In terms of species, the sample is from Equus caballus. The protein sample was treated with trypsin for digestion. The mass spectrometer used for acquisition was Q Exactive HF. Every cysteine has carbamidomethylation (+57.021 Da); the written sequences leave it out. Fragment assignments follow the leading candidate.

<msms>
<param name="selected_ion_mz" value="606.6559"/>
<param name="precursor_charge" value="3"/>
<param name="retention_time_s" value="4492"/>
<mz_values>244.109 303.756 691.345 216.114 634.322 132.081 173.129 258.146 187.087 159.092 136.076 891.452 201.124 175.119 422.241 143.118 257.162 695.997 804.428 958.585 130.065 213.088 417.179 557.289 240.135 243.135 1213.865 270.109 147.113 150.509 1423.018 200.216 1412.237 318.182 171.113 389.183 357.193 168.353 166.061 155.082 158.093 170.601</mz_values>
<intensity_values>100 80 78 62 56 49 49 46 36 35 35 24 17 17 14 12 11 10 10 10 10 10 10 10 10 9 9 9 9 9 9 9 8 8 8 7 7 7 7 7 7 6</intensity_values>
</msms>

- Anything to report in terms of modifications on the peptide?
  Nope.

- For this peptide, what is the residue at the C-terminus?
  K = lysine.

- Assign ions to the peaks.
  147.11: y(1) | 422.24: y(3) | 634.32: y(5) | 691.35: y(6) | 804.43: y(7) | 891.45: y(8) | 244.11: b(2) | 357.19: b(3) | 257.16: y(2)-18 | 258.15: y(2)-17 | 216.11: a(2) | 143.12: internal-GL-28 | 155.08: internal-GP | 171.11: internal-GL | 173.13: internal-LS-28 | 201.12: internal-LS | 213.09: internal-PD | 243.14: internal-IE | 270.11: internal-GPD | 417.18: internal-GPDF | 159.09: immonium W

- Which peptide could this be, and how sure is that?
  1. GWIEGLTGLSIGPDFQK (firm)

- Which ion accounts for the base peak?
  m/z 244.109 is b(2): the first 2 residues (GW), charge 1+.